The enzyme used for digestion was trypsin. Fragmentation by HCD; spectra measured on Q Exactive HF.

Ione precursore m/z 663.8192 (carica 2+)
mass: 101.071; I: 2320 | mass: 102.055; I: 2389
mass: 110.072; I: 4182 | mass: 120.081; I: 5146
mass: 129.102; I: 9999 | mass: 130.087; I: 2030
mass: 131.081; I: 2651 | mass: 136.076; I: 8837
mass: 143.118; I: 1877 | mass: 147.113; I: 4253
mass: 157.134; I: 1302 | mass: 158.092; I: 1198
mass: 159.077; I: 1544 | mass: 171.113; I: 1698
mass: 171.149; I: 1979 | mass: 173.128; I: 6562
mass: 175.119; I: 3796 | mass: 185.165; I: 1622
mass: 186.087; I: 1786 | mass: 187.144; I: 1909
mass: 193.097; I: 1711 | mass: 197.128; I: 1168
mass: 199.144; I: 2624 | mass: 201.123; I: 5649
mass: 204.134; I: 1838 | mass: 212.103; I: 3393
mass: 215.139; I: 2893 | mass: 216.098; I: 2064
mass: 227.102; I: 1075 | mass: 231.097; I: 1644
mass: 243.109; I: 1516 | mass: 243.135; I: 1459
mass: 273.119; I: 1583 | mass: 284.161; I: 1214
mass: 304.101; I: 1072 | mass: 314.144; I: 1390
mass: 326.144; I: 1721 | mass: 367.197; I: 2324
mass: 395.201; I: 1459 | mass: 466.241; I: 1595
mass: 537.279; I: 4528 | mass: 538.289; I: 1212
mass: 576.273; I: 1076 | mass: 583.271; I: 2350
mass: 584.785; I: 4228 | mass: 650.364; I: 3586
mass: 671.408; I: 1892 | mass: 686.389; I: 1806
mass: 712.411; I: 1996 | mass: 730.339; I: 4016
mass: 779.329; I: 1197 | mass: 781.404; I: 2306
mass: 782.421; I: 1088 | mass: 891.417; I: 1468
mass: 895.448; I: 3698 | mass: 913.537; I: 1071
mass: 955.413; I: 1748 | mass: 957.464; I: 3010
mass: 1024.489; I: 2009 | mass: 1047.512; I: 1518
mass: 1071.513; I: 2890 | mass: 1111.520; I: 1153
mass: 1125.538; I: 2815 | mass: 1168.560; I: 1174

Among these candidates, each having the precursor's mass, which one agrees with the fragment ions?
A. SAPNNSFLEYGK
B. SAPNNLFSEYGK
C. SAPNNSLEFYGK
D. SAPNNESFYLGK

The answer is SAPNNLFSEYGK, option B.

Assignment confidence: high
Matched peaks: imm. E = 102.055, imm. F = 120.081, y1-H2O+ = 129.102, y1-NH3+ = 130.087, a2+ = 131.081, imm. Y = 136.076, y1+ = 147.113, b2+ = 159.077, y2+ = 204.134, internal-PNN = 326.144, y3+ = 367.197, y10-NH3++ = 576.273, y5+ = 583.271, y10++ = 584.785, y6+ = 730.339, y8+ = 957.464, y9+ = 1071.513, y10+ = 1168.560